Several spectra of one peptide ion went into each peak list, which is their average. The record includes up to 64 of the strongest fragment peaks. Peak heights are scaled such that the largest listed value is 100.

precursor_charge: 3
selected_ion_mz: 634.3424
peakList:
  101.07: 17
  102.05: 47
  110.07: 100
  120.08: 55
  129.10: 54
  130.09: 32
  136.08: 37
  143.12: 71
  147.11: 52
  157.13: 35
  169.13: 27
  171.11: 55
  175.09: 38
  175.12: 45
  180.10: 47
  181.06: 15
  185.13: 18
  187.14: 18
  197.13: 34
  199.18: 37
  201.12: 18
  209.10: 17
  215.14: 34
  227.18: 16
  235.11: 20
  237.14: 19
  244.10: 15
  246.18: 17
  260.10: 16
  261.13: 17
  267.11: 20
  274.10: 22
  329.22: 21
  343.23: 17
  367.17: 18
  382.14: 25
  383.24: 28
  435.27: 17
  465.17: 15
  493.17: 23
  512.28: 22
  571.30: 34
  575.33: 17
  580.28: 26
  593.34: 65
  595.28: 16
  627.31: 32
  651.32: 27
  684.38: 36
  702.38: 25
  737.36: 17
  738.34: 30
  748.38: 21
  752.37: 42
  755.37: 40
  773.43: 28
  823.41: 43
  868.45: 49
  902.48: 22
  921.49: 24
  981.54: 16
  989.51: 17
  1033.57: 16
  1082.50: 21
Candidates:
1. LIAHGTPTEILQDEHVK, probability 99%
Modifications: none; Protein: Lipopolysaccharide export system ATP-binding protein LptB (lptB, P0A9V1); Residues: 215-231
Matched peaks: imm. Q 101.07, imm. E 102.05, imm. H 110.07, y1-H2O 129.10, y1-NH3 130.09, y1 147.11, a2 199.18, b2 227.18, y2 246.18, internal AHGT 367.17, internal DEH 382.14, y3 383.24, b4 435.27, y4 512.28, b6-H2O 575.33, b6 593.34, y5 627.31, y6-H2O 737.36, y6-NH3 738.34, y6 755.37, b8-H2O 773.43, y7 868.45, b9-H2O 902.48, y8 981.54, b10 1033.57

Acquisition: The sample was prepared from Escherichia coli. The fragments were produced by HCD.